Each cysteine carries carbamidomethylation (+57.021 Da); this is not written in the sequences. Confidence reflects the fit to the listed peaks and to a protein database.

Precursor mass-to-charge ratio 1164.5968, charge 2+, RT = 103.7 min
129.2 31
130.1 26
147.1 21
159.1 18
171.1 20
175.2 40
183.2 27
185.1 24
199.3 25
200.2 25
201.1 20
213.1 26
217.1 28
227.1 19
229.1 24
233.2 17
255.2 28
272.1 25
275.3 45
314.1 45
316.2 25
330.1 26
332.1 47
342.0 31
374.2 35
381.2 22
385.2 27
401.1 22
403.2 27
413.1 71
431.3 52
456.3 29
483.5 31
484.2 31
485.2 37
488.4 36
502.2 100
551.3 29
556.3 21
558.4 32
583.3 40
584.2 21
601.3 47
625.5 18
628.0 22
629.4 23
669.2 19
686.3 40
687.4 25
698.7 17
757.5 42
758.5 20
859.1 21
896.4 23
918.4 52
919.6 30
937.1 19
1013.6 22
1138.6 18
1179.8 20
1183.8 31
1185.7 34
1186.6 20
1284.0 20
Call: DDTVAVIGCGGVGDAAIAGAALVGAK (prob. 90%)
Molecular formula: C98H166N28O35S
Error: -0.0 ppm
Intensity explained: 37%
Cleavages seen: 11 of 25
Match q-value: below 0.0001
From protein: Zinc-dependent alcohol dehydrogenase AdhE2 (adhE2, I7GBX4)
Taxon: Mycolicibacterium smegmatis
Residues the ladder does not order: D1-T3, I7-I17, A21-L22, G24-A25
Assigned peaks: {"147.1": "y(1)", "213.1": "b(2)-18", "275.3": "y(3)", "314.1": "b(3)-18", "332.1": "b(3)", "374.2": "y(4)", "403.2": "a(4)", "413.1": "b(4)-18", "431.3": "b(4)", "502.2": "b(5)", "558.4": "y(6)", "583.3": "b(6)-18", "601.3": "b(6)", "629.4": "y(7)", "686.3": "y(8)", "757.5": "y(9)", "758.5": "y(9) 13C"}

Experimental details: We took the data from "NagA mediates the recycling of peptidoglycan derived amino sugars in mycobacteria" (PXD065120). Species of origin: Mycolicibacterium smegmatis. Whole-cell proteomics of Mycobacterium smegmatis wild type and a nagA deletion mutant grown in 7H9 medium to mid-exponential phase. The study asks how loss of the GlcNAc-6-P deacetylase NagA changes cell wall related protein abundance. Conditions of this sample: material: whole cells; medium: Middlebrook 7H9; time: mid-exponential phase (OD600 0.8); genotype: nagA deletion mutant. The peptides result from digestion with trypsin. Spectrometer: Orbitrap Fusion. Fragments were measured at unit resolution, so match them within 0.5 m/z.